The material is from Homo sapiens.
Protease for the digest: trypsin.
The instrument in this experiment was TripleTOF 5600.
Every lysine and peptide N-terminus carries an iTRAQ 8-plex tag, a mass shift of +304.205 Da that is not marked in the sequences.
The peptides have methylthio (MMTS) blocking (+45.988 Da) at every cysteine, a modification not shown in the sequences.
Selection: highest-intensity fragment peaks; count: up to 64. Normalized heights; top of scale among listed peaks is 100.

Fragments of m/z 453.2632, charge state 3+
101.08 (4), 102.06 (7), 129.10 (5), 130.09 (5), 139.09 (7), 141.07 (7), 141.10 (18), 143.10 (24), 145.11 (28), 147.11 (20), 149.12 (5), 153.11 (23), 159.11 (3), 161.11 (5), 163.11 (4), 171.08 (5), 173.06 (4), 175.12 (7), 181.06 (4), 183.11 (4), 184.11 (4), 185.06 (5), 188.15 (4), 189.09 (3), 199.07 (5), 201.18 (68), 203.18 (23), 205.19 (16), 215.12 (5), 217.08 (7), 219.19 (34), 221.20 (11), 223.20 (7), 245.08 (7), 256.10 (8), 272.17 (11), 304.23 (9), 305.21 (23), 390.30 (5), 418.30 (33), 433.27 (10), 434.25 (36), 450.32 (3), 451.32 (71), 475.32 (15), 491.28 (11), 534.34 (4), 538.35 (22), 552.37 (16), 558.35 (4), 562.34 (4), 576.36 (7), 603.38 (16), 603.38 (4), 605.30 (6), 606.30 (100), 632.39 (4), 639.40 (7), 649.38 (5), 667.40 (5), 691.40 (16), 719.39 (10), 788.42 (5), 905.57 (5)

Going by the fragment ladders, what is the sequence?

The neutral mass of the precursor (m/z 453.2632, 3+) is 1356.768 Da.

Reading from the C-terminal end, the y series starts at water plus a proton (19.018):
y1 451.32: +432.30 = K(+304.21)
y2 552.37: +101.05 = T
y3 639.40: +87.03 = S
How far from the last y ion to MH+? 718.38 = an open gap

Starting from a proton (1.007), the b series reads from the N-terminus:
b1 434.25: +433.24 = E with the terminal +304.21
b2 491.28: +57.03 = G
b3 606.30: +115.02 = D
b4 719.39: +113.09 = L/I
Gap between the last b ion and the whole peptide (MH+, less water): 620.37 = an open gap

The matched peptide is EGDLSTK, calculated mass 1356.771 Da. Caveat: nothing in these steps tells L from I.

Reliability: good, 95%
Matched peaks:
305.21 → whole tag
434.25 → b(1)
451.32 → y(1)
491.28 → b(2)
552.37 → y(2)
606.30 → b(3)
639.40 → y(3)
719.39 → b(4)